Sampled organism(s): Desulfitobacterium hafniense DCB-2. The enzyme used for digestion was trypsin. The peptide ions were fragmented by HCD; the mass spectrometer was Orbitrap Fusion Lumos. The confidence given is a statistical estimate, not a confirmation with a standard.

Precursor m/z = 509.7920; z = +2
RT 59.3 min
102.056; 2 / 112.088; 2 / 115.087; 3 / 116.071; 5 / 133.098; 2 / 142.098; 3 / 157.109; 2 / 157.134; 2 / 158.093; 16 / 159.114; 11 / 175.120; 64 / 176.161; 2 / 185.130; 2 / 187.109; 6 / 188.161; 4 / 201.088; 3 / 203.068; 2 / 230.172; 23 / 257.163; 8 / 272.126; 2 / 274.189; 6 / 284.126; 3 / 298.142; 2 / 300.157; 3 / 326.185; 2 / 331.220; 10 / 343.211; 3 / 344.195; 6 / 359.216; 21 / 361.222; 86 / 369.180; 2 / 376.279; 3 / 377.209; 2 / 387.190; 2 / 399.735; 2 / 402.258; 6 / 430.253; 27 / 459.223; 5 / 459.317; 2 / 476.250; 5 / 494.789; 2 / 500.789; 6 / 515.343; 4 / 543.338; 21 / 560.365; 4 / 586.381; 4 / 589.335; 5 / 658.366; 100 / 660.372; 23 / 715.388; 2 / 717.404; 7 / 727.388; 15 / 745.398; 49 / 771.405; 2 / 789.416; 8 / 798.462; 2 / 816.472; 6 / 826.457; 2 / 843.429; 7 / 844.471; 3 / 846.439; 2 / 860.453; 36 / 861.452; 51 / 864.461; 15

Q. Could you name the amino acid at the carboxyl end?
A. R = arginine.

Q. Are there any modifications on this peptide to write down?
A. Yes, as follows: a TMT 6/10/11-plex tag on the N-terminus.

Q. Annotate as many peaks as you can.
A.
y1+: 175.120
y2+: 274.189
y3+: 361.222
y4+: 476.250
y5+: 589.335
y6+: 660.372
b1+: 359.216
b2+: 430.253
b3+: 543.338
b4+: 658.366
b5+: 745.398
b6+: 844.471
y1-H2O+: 157.109
y1-NH3+: 158.093
y2-NH3+: 257.163
y3-H2O+: 343.211
y3-NH3+: 344.195
y4-NH3+: 459.223
b5-H2O+: 727.388
b6-H2O+: 826.457
a1+: 331.220
a2+: 402.258
a3+: 515.343
a5+: 717.404
a6+: 816.472
prec-H2O++: 500.789
internal-AL-CO: 157.134
internal-SV-CO: 159.114
internal-AL: 185.130
internal-SV: 187.109
internal-DS: 203.068
internal-ALD: 300.157
internal-ALDS: 387.190
immonium E: 102.056
immonium R-NH3: 112.088
cleaved tag: 230.172

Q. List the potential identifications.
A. {"(tmt)-EALDSVR": "99%"}

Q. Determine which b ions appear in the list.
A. b1, b2, b3, b4, b5 and b6.

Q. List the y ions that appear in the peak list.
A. y1, y2, y3, y4, y5 and y6.

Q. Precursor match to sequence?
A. By calculation the m/z is 509.7902, which means an error of +3.6 ppm.